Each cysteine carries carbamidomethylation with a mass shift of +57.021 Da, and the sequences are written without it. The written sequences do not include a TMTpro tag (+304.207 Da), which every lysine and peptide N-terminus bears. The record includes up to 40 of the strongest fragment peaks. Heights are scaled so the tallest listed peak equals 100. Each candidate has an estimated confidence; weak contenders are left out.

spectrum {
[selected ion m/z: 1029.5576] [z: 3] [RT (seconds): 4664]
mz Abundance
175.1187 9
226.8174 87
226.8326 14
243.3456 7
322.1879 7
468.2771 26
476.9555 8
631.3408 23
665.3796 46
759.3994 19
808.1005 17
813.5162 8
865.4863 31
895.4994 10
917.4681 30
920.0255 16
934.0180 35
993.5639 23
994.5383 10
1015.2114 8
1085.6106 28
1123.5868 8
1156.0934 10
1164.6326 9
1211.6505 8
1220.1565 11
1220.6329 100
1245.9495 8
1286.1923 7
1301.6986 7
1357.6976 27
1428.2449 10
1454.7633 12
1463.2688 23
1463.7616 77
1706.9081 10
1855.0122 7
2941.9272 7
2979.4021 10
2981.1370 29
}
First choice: YYQGTPSPVKHPELTDMVIFR (prob. 0.99)
PTMs: only the fixed ones | Theoretical neutral mass: 3085.6556 Da | Error: -1.5 ppm | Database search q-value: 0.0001
Labelled peaks: 175.1187: y1, 322.1879: y2, 468.2771: b1, 631.3408: b2, 665.3796: y5, 759.3994: b3, 813.5162: internal PSPVK, 865.4863: b10++, 895.4994: y12++, 917.4681: b5, 934.0180: b11++, 993.5639: y14++, 994.5383: y8, 1085.6106: y16++, 1123.5868: y9, 1164.6326: y18++, 1211.6505: b16++, 1220.1565: y19-NH3++, 1220.6329: y10, 1301.6986: y20-NH3++, 1357.6976: y11

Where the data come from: Enzyme used for proteolysis: trypsin. Instrument for these spectra: Orbitrap Fusion Lumos.